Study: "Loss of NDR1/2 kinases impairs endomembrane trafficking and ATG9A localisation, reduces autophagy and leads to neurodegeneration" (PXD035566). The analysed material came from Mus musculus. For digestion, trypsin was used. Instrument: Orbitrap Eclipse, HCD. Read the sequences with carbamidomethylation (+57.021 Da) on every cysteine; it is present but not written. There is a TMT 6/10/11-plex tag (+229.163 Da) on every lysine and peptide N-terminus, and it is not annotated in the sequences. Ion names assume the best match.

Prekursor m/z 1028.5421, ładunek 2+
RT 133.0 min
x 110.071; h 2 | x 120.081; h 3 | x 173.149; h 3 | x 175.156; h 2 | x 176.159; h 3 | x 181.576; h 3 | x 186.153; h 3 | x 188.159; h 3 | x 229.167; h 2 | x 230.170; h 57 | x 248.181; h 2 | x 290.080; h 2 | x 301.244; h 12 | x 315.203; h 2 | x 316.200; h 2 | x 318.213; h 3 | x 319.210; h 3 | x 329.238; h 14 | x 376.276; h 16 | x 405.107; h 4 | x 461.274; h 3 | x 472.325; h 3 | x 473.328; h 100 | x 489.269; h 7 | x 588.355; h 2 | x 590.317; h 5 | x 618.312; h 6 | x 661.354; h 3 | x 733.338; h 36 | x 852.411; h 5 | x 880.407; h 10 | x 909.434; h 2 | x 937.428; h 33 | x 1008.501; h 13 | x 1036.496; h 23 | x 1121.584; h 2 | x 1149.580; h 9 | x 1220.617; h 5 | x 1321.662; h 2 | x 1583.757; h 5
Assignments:
- y1, 376.276
- y2, 473.328
- y3, 588.355
- b1, 329.238
- b2, 489.269
- b3, 618.312
- b4, 733.338
- b5, 880.407
- b6, 937.428
- b7, 1036.496
- b8, 1149.580
- b9, 1220.617
- b10, 1321.662
- b12, 1583.757
- a1, 301.244
- a2, 461.274
- a3, 590.317
- a5, 852.411
- a6, 909.434
- a7, 1008.501
- a8, 1121.584
- internal CE, 290.080
- internal CED, 405.107
- imm. F, 120.081
- tag ion, 230.170
First choice: VCEDFGVIATFDPK [0.99]
PTMs: only the fixed ones; Formula: C88[13C]8H148N18[15N]2O27S; Monoisotopic mass: 2055.0753 Da; Precursor error: -2.7 ppm; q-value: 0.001; Measured neutral mass: 2055.070 Da; Order not shown by the fragments: none